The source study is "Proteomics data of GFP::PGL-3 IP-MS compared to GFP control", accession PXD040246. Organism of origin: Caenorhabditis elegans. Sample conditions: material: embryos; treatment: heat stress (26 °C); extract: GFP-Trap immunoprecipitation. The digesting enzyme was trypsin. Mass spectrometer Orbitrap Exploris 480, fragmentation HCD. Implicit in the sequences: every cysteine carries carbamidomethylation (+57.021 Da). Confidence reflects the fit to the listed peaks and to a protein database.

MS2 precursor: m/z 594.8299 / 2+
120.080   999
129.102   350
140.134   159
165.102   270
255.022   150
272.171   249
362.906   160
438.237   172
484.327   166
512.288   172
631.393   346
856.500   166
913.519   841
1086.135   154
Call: FQGPQFVIPR (high)
Mods: none
Formula: C57H85N15O13
Mass error: +0.1 ppm
Intensity explained: 64%
Backbone bonds with an ion: 5 of 9
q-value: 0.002
Observed mass: 1187.645 Da
Explained peaks:
120.080   999 imm(F)
129.102   350 none
140.134   159 none
165.102   270 none
255.022   150 none
272.171   249 y2+
362.906   160 none
438.237   172 none
484.327   166 y4+
512.288   172 none
631.393   346 y5+
856.500   166 y7+
913.519   841 y8+
1086.135   154 none